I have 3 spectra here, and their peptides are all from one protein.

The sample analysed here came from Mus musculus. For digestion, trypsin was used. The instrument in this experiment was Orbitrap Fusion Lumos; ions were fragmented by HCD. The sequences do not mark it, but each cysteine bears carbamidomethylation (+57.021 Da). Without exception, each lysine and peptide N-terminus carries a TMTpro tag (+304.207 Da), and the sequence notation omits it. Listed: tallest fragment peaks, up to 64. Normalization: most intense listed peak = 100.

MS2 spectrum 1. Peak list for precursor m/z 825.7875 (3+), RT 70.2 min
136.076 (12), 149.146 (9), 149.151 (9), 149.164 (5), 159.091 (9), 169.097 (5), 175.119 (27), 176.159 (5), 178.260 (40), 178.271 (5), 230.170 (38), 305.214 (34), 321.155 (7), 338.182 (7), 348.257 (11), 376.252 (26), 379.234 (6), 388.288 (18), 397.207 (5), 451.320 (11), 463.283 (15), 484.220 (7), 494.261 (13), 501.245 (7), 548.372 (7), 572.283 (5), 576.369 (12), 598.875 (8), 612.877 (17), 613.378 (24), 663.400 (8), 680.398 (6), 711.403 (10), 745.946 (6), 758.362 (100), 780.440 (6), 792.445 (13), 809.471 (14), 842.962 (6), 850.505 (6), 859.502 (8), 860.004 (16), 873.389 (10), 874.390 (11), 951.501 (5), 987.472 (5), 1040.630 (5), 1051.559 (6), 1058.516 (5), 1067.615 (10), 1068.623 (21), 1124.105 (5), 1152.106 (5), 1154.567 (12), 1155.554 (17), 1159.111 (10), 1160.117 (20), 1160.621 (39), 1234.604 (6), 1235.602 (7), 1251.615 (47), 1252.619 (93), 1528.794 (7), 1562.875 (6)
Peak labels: {"175.119": "y1 +R", "338.182": "y2 +Y", "501.245": "y3 +Y", "572.283": "y4 +A", "758.362": "y5 +W", "873.389": "y6 +D", "1154.567": "y9 +PAI", "1251.615": "y10 +P", "376.252": "b1 +A", "463.283": "b2 +S", "576.369": "b3 +L", "663.400": "b4 +S", "792.445": "b5 +E", "612.877": "b6++ +K", "859.502": "b11++", "321.155": "y2-NH3", "484.220": "y3-NH3", "850.505": "b11-H2O++", "348.257": "a1", "548.372": "a3", "379.234": "int. PPAI", "397.207": "int. PAID", "494.261": "int. PPAID", "136.076": "imm(Y)", "159.091": "imm(W)", "305.214": "intact tag", "613.378": "b6++ M+1", "860.004": "b11++ M+1", "874.390": "y6 M+1"}
Ranked matches:
1. ASLSEKPPAIDWAYYR (99%)

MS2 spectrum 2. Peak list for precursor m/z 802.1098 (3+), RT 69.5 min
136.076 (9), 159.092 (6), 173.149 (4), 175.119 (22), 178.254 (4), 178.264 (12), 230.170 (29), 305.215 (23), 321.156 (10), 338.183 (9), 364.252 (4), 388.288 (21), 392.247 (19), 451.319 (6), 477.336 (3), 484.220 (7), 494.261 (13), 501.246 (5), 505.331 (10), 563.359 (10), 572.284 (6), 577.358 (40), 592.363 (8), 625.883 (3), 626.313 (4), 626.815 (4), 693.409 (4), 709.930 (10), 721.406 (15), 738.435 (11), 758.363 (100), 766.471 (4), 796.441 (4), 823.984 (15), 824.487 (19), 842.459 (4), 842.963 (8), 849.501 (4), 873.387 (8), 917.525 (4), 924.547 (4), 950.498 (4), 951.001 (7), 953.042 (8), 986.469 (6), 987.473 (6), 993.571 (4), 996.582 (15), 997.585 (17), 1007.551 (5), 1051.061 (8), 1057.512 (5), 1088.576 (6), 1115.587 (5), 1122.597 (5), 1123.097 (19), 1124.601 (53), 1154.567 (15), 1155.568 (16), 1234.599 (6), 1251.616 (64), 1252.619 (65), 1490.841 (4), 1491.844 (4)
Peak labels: {"175.119": "y1 +R", "338.183": "y2 +Y", "501.246": "y3 +Y", "572.284": "y4 +A", "758.363": "y5 +W", "873.387": "y6 +D", "986.469": "y7 +I", "1057.512": "y8 +A", "1154.567": "y9 +P", "1251.616": "y10 +P", "626.313": "y10++", "842.459": "y11++ +K", "950.498": "y13++ +SE", "392.247": "b1 +S", "505.331": "b2 +L", "592.363": "b3 +S", "721.406": "b4 +E", "577.358": "b5++ +K", "625.883": "b6++ +P", "709.930": "b8++ +PA", "766.471": "b9++ +I", "823.984": "b10++ +D", "321.156": "y2-NH3", "484.220": "y3-NH3", "1234.599": "y10-NH3", "364.252": "a1", "477.336": "a2", "693.409": "a4", "796.441": "precursor-NH3+++", "494.261": "int. PPAID", "136.076": "imm(Y)", "159.092": "imm(W)", "305.215": "intact tag", "626.815": "y10++ M+1", "824.487": "b10++ M+1", "842.963": "y11++ M+1", "951.001": "y13++ M+1", "987.473": "y7 M+1", "1155.568": "y9 M+1", "1252.619": "y10 M+1"}
Ranked matches:
1. SLSEKPPAIDWAYYR (99%)

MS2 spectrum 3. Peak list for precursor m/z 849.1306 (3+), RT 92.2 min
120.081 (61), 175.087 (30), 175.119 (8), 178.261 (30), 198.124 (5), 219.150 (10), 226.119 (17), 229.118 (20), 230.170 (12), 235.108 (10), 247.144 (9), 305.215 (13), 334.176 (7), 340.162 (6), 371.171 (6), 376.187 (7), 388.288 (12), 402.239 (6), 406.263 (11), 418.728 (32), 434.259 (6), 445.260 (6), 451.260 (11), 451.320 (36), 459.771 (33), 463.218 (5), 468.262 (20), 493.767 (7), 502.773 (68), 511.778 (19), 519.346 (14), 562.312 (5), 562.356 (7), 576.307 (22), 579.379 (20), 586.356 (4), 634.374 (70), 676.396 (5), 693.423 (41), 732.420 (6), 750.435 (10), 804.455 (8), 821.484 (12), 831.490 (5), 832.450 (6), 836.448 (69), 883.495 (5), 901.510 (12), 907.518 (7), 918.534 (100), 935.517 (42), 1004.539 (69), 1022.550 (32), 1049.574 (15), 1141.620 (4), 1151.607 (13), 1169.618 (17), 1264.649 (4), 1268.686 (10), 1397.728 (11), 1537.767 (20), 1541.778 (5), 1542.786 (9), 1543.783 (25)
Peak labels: {"451.320": "y1 +K", "579.379": "y2 +Q", "693.423": "y3 +N", "821.484": "y4 +Q", "918.534": "y5 +P", "459.771": "y5++", "1049.574": "y6 +M", "406.263": "b1 +T", "519.346": "b2 +I", "634.374": "b3 +D", "836.448": "b4 +W[+15.9949]", "935.517": "b5 +V", "1022.550": "b6 +S", "1169.618": "b7 +F", "1268.686": "b8 +V", "1397.728": "b9 +E", "562.356": "y2-NH3", "676.396": "y3-NH3", "804.455": "y4-NH3", "901.510": "y5-NH3", "451.260": "y5-NH3++", "1004.539": "b6-H2O", "1151.607": "b7-H2O", "907.518": "a5", "1141.620": "a7", "198.124": "int. PQ-CO", "219.150": "int. FV-CO", "226.119": "int. PQ", "229.118": "int. ID", "235.108": "int. SF", "247.144": "int. FV", "334.176": "int. VSF", "340.162": "int. PQN", "376.187": "int. FVE", "463.218": "int. SFVE", "120.081": "imm(F)", "305.215": "intact tag"}
Ranked matches:
1. TIDW[+15.9949]VSFVEVMPQNQK (90%)

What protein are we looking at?
ATP synthase peripheral stalk subunit d, mitochondrial (Atp5pd, Q9DCX2).

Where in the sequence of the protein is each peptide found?
TIDWVSFVEVMPQNQK (10-25), ASLSEKPPAIDWAYYR (43-58), SLSEKPPAIDWAYYR (44-58).

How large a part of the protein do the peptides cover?
They cover 20% of the protein, 32 of its 161 residues.